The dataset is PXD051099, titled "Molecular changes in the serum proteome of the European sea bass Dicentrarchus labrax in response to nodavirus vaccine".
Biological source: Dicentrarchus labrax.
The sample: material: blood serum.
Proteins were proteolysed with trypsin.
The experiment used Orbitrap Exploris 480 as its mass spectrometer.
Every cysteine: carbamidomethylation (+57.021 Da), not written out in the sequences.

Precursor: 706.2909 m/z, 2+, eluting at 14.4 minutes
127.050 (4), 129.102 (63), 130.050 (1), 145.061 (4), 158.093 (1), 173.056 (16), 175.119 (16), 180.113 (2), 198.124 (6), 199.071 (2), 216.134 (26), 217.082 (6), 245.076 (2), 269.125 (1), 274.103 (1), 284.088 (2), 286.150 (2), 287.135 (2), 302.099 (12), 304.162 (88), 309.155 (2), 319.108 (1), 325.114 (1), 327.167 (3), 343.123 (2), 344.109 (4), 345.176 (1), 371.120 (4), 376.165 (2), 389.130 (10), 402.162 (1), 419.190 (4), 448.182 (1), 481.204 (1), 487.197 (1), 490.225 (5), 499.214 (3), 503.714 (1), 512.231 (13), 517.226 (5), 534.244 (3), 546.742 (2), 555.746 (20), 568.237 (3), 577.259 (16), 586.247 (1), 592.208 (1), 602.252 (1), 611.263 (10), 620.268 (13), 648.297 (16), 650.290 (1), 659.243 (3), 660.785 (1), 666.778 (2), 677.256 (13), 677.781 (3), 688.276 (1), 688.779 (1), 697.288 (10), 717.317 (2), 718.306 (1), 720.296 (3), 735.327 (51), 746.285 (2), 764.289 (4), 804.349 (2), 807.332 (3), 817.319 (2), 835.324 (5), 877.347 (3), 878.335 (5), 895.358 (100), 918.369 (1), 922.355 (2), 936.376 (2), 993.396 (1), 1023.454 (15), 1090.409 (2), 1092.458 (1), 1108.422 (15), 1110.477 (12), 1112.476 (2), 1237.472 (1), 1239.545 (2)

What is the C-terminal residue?
Arginine, written R.

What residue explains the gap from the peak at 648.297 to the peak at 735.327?
The distance between the peaks is 87.030, which fits the residue mass of serine (S), 87.032.

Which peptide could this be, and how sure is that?
GDESKCSASADER
Probability: 99%

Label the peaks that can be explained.
895.36: y8
304.16: y2
735.33: y7
216.13: int(SK)
555.75: y10^2
648.30: y6
173.06: b2
577.26: y5
175.12: y1
1023.45: y9
1108.42: b11
677.26: b6
512.23: y9^2
620.27: y11^2
302.10: b3
1110.48: y10
697.29: precursor-H2O^2
389.13: b4
611.26: y11-H2O^2
217.08: int(ES)
198.12: int(SK-H2O)
490.23: y4
517.23: b5
878.34: y8-NH3
835.32: b8
419.19: y3
371.12: b4-H2O
764.29: b7
145.06: a2
659.24: b6-H2O
807.33: a8
877.35: y8-H2O
499.21: b5-H2O
677.78: y12^2
327.17: int(ESK-H2O)
199.07: int(ES-H2O)
1090.41: b11-H2O
287.14: y2-NH3
717.32: y7-H2O
286.15: y2-H2O
245.08: int(DE)
376.17: int(SKC)
546.74: y10-H2O^2
284.09: b3-H2O
922.36: b9
746.29: b7-H2O
817.32: b8-H2O
345.18: int(ESK)
158.09: y1-NH3
1237.47: b12
448.18: y8^2
274.10: a3
503.71: y9-NH3^2
402.16: y3-NH3
993.40: b10
718.31: y7-NH3
319.11: int(CSA)

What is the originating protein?
Serotransferrin (A0A8C4EL87), residues 540 to 552; it is shared, with other genes numbering 6.

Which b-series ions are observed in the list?
b2, b3, b4, b5, b6, b7, b8, b9, b10, b11 and b12.

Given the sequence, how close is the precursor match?
The error is -0.6 ppm, given a calculated m/z of 706.2913.